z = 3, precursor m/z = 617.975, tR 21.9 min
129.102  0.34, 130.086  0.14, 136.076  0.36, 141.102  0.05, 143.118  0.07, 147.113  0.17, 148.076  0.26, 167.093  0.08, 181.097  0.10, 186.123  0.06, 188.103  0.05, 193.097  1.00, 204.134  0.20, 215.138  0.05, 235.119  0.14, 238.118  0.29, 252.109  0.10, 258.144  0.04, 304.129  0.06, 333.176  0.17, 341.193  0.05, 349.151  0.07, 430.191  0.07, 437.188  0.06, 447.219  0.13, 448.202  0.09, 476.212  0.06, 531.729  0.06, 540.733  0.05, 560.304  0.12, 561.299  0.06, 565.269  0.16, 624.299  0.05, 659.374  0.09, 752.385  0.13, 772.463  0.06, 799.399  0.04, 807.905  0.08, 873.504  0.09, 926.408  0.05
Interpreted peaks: 147.113 y(1), 333.176 y(3), 167.093 y(3)^2+, 447.219 y(4), 560.304 y(5), 659.374 y(6), 772.463 y(7), 873.504 y(8), 752.385 y(15)^2+, 349.151 b(2), 540.733 b(10)^2+, 129.102 y(1)-H2O, 130.086 y(1)-NH3, 258.144 y(2)-H2O, 430.191 y(4)-NH3, 561.299 y(11)-NH3^2+, 807.905 y(16)-NH3^2+, 531.729 b(10)-H2O^2+, 193.097 a(1), 215.138 int(TL), 252.109 int(HN), 136.076 Y immonium
Top hit: (cam)-YQGGHNAGHTLVINGEK (0.70)
Precursor neutral mass: 1850.903 Da

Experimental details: Sample organism: Escherichia coli. The digesting enzyme was trypsin. The instrument in this experiment was Q Exactive; ions were fragmented by HCD.